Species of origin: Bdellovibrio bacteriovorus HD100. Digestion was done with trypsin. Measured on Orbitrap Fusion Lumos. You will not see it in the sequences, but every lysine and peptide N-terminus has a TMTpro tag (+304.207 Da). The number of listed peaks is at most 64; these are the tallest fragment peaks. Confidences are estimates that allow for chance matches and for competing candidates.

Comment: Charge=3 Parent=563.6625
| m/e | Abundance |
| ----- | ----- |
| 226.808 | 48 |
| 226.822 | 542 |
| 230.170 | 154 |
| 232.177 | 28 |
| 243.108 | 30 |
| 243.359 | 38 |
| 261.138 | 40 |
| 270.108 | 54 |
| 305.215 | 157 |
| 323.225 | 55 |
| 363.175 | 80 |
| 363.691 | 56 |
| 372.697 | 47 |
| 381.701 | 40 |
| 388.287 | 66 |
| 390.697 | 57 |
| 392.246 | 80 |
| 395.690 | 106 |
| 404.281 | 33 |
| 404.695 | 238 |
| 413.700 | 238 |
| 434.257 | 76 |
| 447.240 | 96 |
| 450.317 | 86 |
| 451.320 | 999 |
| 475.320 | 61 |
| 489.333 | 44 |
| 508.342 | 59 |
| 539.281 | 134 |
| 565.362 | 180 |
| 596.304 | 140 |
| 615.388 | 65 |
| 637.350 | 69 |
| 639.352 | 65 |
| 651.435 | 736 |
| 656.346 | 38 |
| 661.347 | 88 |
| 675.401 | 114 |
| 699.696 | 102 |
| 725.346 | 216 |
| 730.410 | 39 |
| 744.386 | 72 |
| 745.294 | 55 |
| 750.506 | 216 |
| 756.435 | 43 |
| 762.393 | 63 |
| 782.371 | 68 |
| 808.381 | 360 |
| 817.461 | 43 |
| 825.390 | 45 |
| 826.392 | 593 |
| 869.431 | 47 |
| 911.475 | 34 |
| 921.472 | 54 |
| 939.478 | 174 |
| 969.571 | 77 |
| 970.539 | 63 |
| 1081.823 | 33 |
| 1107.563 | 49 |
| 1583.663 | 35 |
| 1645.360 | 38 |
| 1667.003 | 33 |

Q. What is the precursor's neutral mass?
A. Take the m/z, subtract 1.00728, multiply what remains by 3, and you get 1687.966 Da.

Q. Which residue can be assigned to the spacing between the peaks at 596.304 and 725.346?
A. Between the peaks lies a gap of 129.042, matching glutamate (E), for which the residue mass is 129.043.

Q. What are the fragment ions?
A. 305.215: cleaved tag, 392.246: b1, 451.320: y1, 539.281: b2, 596.304: b3, 651.435: y3, 661.347: b4-64, 725.346: b4, 750.506: y4, 762.393: b5-64, 808.381: b5-18, 826.392: b5, 921.472: b6-18, 939.478: b6, 1107.563: b8-18

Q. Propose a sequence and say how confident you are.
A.
* SM(ox)GETLVSLK: confident

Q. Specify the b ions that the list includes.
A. b1, b2, b3, b4, b5 and b6.